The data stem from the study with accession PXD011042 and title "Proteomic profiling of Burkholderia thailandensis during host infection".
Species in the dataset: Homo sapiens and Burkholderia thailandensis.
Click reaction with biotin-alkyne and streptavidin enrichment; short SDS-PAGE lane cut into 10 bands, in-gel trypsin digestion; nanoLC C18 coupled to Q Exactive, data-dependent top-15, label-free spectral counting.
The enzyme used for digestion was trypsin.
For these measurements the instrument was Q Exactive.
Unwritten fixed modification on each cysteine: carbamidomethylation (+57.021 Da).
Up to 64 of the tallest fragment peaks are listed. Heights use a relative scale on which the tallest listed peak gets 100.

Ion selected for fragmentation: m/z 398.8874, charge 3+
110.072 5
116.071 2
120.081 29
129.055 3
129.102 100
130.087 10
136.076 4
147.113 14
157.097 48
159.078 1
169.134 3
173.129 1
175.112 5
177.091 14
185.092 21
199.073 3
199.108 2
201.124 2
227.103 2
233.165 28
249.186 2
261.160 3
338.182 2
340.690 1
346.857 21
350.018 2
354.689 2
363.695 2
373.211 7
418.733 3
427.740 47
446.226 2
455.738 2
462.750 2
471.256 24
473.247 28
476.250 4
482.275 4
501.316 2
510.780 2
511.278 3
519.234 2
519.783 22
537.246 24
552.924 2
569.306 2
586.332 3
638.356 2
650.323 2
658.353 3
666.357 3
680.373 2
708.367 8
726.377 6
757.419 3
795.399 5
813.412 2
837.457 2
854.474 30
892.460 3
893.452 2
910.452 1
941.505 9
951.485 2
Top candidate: GVPSPVREPEK [confident, 99%]
Elemental formula: C52H87N15O17 | Theoretical neutral mass: 1193.6404 Da | Mass error: -0.1 ppm | Explained intensity: 64% | Backbone bonds with an ion: 7 of 10 | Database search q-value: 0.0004 | Observed mass: 1193.640 Da | Order not shown by the fragments: G1-V2, R7-E8, P9-E10
Peak identities: {"129.102": "a(2)", "130.087": "y(1)-NH3", "147.113": "y(1)", "157.097": "b(2)", "185.092": "int(PS)", "199.108": "int(EP-CO)", "227.103": "int(EP)", "346.857": "y(9)+++", "373.211": "y(3)", "418.733": "y(7)-H2O++", "427.740": "y(7)++", "471.256": "y(8)++", "482.275": "int(PVRE)", "510.780": "y(9)-H2O++", "511.278": "y(9)-H2O++ isotope", "519.783": "y(9)++", "658.353": "y(5)", "666.357": "int(PSPVRE)", "708.367": "int(PVREPE)", "757.419": "y(6)", "854.474": "y(7)", "941.505": "y(8)"}